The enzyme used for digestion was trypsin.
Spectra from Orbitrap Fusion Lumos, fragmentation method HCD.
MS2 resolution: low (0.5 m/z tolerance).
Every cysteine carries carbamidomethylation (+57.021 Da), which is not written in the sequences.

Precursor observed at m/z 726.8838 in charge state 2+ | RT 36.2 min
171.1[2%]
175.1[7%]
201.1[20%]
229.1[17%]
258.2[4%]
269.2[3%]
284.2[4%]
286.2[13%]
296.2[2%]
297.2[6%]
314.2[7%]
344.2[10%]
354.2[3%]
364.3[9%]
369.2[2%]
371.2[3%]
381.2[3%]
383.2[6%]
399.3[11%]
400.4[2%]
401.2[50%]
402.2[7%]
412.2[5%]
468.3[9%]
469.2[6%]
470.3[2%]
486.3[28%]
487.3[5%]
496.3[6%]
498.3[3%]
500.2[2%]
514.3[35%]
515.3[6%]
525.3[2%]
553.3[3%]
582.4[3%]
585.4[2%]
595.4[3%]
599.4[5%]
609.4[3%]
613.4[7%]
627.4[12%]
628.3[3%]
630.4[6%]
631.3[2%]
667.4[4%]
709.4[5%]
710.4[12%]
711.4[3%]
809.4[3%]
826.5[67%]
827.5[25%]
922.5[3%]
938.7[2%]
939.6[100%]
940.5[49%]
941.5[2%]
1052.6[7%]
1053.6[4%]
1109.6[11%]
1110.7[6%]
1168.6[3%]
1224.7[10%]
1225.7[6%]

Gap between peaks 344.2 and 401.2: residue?
Delta = 57.0; match: glycine (G) (residue mass 57.0).

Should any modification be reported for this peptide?
The answer is no.

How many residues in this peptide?
It has 14 residues.

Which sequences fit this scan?
DLDGIIVPGGFGHR
Chance of being right: 99%

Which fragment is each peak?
{"175.1": "y1", "201.1": "a2", "229.1": "b2", "344.2": "b3", "364.3": "y7(2+)", "369.2": "y3", "383.2": "b4-H2O", "401.2": "b4", "402.2": "b4 M+1", "486.3": "a5", "496.3": "b5-H2O", "498.3": "y4-H2O", "514.3": "b5", "515.3": "b5 M+1", "599.4": "a6", "609.4": "b6-H2O", "613.4": "y6-NH3", "627.4": "b6", "628.3": "b6 M+1", "630.4": "y6", "631.3": "y6 M+1", "710.4": "y7-NH3", "711.4": "y7-NH3 M+1", "809.4": "y8-NH3", "826.5": "y8", "827.5": "y8 M+1", "922.5": "y9-NH3", "939.6": "y9", "940.5": "y9 M+1", "1052.6": "y10", "1053.6": "y10 M+1", "1109.6": "y11", "1110.7": "y11 M+1", "1224.7": "y12", "1225.7": "y12 M+1"}

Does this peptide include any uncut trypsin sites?
The peptide contains none.

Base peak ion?
Peak m/z 939.6 -> y9: the last 9 residues (IVPGGFGHR), charge 1+.

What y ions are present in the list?
y1, y3, y6, y7, y8, y9, y10, y11 and y12.

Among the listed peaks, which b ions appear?
b2, b3, b4, b5 and b6.